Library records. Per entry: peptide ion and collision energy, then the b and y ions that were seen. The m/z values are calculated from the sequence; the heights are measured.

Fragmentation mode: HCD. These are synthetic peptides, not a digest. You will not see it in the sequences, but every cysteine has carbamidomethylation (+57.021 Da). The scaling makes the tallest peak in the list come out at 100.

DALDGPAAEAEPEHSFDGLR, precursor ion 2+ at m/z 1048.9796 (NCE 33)
mz:1057.51 int:100 "y9"
mz:345.22 int:45 "y3"
mz:1257.59 int:37 "y11"
mz:1386.63 int:31 "y12"
mz:1457.67 int:21 "y13"
mz:1186.55 int:18 "y10"
mz:841.89 int:14 "y16^2"
mz:831.41 int:14 "y7"
mz:175.12 int:14 "y1"
mz:694.35 int:12 "y6"
mz:187.07 int:10 "b2"
mz:1625.76 int:9 "y15"
mz:1528.70 int:7 "y14"
mz:813.38 int:7 "y15^2"
mz:1682.78 int:7 "y16"
mz:729.34 int:6 "y13^2"
mz:300.16 int:6 "b3"
mz:899.41 int:6 "y17^2"
mz:640.29 int:5 "b7"
mz:960.45 int:5 "y8"
mz:569.26 int:5 "b6"
mz:840.37 int:4 "b9"
mz:1797.80 int:4 "y17"
mz:607.32 int:3 "y5"
mz:472.20 int:3 "b5"
mz:460.25 int:3 "y4"
mz:693.82 int:3 "y12^2"
mz:711.33 int:2 "b8"
mz:1752.73 int:2 "b17"
mz:415.18 int:2 "b4"

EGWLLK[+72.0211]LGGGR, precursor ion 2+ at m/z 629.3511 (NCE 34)
mz:772.47 int:100 "y7"
mz:659.38 int:79 "y6"
mz:459.27 int:54 "y5"
mz:885.55 int:52 "y8"
mz:346.18 int:44 "y4"
mz:373.15 int:27 "b3"
mz:175.12 int:21 "y1"
mz:486.23 int:8 "b4"
mz:289.16 int:6 "y3"
mz:232.14 int:5 "y2"
mz:799.43 int:4 "b6"
mz:187.07 int:4 "b2"
mz:1071.63 int:4 "y9"
mz:599.32 int:3 "b5"
mz:386.74 int:2 "y7^2"
mz:330.20 int:1 "y6^2"

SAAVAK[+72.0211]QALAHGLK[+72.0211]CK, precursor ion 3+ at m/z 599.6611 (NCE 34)
mz:230.11 int:100 "b3"
mz:159.08 int:95 "b2"
mz:799.43 int:47 "b8"
mz:329.18 int:39 "b4"
mz:400.22 int:28 "b5"
mz:147.11 int:18 "y1"
mz:600.34 int:15 "b6"
mz:499.78 int:14 "y8^2"
mz:819.95 int:7 "y14^2"
mz:677.37 int:5 "y5"
mz:507.26 int:4 "y3"
mz:407.72 int:2 "y6^2"

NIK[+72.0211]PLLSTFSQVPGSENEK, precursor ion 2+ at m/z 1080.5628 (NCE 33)
mz:760.35 int:100 "y7"
mz:428.25 int:36 "b3"
mz:859.42 int:11 "y8"
mz:1409.65 int:10 "y13"
mz:228.13 int:9 "b2"
mz:1732.88 int:9 "y16"
mz:1074.51 int:6 "y10"
mz:1221.57 int:5 "y11"
mz:1322.62 int:4 "y12"
mz:1522.74 int:4 "y14"
mz:390.20 int:4 "y3"
mz:663.29 int:3 "y6"
mz:147.11 int:3 "y1"
mz:751.47 int:3 "b6"
mz:967.00 int:3 "y17^2"
mz:1173.65 int:3 "b10"
mz:606.27 int:3 "y5"
mz:519.24 int:2 "y4"
mz:276.16 int:2 "y2"

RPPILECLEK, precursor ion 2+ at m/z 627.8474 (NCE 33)
mz:1108.58 int:100 "b9"
mz:147.11 int:90 "y1"
mz:866.46 int:79 "b7"
mz:706.42 int:72 "b6"
mz:979.54 int:53 "b8"
mz:276.16 int:44 "y2"
mz:1098.59 int:39 "y9"
mz:577.38 int:27 "b5"
mz:464.30 int:22 "b4"
mz:549.27 int:19 "y4"
mz:904.48 int:18 "y7"
mz:353.72 int:16 "b6^2"
mz:433.73 int:15 "b7^2"
mz:678.31 int:13 "y5"
mz:549.80 int:10 "y9^2"
mz:389.24 int:10 "y3"
mz:791.40 int:9 "y6"
mz:490.27 int:8 "b8^2"

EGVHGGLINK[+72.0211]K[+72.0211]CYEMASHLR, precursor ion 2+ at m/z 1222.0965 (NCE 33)
mz:650.33 int:100 "b7"
mz:537.24 int:94 "b6"
mz:714.37 int:94 "y6"
mz:423.20 int:89 "b4"
mz:175.12 int:79 "y1"
mz:2020.99 int:63 "y16"
mz:1006.48 int:58 "y8"
mz:843.41 int:48 "y7"
mz:583.33 int:45 "y5"
mz:425.26 int:44 "y3"
mz:763.41 int:41 "b8"
mz:512.29 int:38 "y4"
mz:480.22 int:32 "b5"
mz:1277.68 int:31 "b11"
mz:1963.97 int:30 "y15"
mz:877.45 int:27 "b9"
mz:288.20 int:17 "y2"
mz:1077.57 int:16 "b10"

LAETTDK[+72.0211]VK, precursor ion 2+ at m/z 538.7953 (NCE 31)
mz:892.46 int:100 "y7"
mz:185.13 int:83 "b2"
mz:963.50 int:69 "y8"
mz:763.42 int:53 "y6"
mz:662.37 int:32 "y5"
mz:147.11 int:26 "y1"
mz:246.18 int:20 "y2"
mz:561.32 int:19 "y4"
mz:446.30 int:14 "y3"
mz:314.17 int:12 "b3"
mz:415.22 int:7 "b4"
mz:331.69 int:4 "y5^2"
mz:930.48 int:1 "b8"
mz:482.25 int:1 "y8^2"

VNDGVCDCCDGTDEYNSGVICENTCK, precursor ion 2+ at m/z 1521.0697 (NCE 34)
mz:811.31 int:100 "y6"
mz:924.39 int:60 "y7"
mz:307.14 int:49 "y2"
mz:408.19 int:41 "y3"
mz:522.23 int:41 "y4"
mz:386.17 int:35 "b4"
mz:1080.48 int:29 "y9"
mz:651.28 int:28 "y5"
mz:1167.51 int:25 "y10"
mz:1281.56 int:17 "y11"
mz:1023.46 int:15 "y8"
mz:214.12 int:10 "b2"
mz:329.15 int:10 "b3"
mz:485.24 int:8 "b5"
mz:760.29 int:7 "b7"
mz:147.11 int:4 "y1"

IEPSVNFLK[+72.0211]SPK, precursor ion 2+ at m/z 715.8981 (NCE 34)
mz:1188.66 int:100 "y10"
mz:594.83 int:89 "y10^2"
mz:905.51 int:87 "y7"
mz:1091.61 int:75 "y9"
mz:243.13 int:56 "b2"
mz:1004.58 int:51 "y8"
mz:147.11 int:46 "y1"
mz:331.20 int:44 "y3"
mz:644.40 int:44 "y5"
mz:791.47 int:43 "y6"
mz:244.17 int:42 "y2"
mz:531.31 int:36 "y4"

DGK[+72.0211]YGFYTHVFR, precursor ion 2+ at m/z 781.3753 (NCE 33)
mz:1026.52 int:100 "y8"
mz:373.17 int:95 "b3"
mz:1189.58 int:79 "y9"
mz:822.43 int:32 "y6"
mz:659.36 int:23 "y5"
mz:969.49 int:20 "y7"
mz:322.19 int:18 "y2"
mz:558.31 int:16 "y4"
mz:175.12 int:14 "y1"
mz:421.26 int:12 "y3"
mz:595.29 int:5 "y9^2"
mz:173.06 int:5 "b2"
mz:513.76 int:2 "y8^2"
mz:485.25 int:2 "y7^2"
mz:411.72 int:2 "y6^2"
mz:593.26 int:2 "b5"
mz:1141.49 int:2 "b9"
mz:695.35 int:2 "y10^2"
mz:536.24 int:2 "b4"
mz:740.32 int:1 "b6"
mz:723.86 int:1 "y11^2"
mz:1240.56 int:1 "b10"
mz:1389.69 int:1 "y10"
mz:1387.63 int:1 "b11"
mz:903.39 int:1 "b7"
mz:1004.44 int:1 "b8"
mz:694.32 int:1 "b11^2"

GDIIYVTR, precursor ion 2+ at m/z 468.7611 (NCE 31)
mz:538.30 int:100 "y4"
mz:651.38 int:62 "y5"
mz:286.14 int:34 "b3"
mz:375.24 int:21 "y3"
mz:175.12 int:13 "y1"
mz:173.06 int:8 "b2"
mz:276.17 int:7 "y2"
mz:764.47 int:7 "y6"
mz:399.22 int:3 "b4"
mz:326.19 int:1 "y5^2"
mz:269.65 int:1 "y4^2"
mz:562.29 int:1 "b5"
mz:382.74 int:1 "y6^2"
mz:762.40 int:1 "b7"

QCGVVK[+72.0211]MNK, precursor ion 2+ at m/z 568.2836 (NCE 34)
mz:691.38 int:100 "y5"
mz:592.31 int:91 "y4"
mz:847.47 int:81 "y7"
mz:392.20 int:60 "y3"
mz:261.16 int:54 "y2"
mz:147.11 int:26 "y1"
mz:346.12 int:14 "b3"
mz:790.45 int:13 "y6"
mz:346.19 int:5 "y5^2"
mz:395.73 int:1 "y6^2"